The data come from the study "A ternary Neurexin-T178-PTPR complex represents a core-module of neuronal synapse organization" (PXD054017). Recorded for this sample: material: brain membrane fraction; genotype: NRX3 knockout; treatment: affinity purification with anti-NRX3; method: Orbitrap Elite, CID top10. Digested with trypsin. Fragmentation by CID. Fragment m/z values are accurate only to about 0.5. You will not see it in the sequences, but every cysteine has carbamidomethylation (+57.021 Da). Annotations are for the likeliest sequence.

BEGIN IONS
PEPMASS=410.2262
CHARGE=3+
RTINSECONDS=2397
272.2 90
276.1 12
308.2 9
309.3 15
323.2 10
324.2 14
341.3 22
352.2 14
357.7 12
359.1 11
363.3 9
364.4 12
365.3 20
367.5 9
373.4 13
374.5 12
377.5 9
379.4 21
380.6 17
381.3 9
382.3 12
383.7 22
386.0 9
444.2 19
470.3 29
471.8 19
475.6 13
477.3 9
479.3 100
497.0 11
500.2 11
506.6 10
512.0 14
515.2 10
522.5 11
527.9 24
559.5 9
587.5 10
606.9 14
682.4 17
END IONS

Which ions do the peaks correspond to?
| m/z | ion |
|---|---|
| 272.2 | y2 |
| 276.1 | b2 |
| 357.7 | b6^2 |
| 444.2 | y4 |
| 477.3 | y9^2 |
| 479.3 | b9^2 |
| 515.2 | y5 |
| 527.9 | b10^2 |

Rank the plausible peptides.
FKPLLDAGDPR (confidence 98%)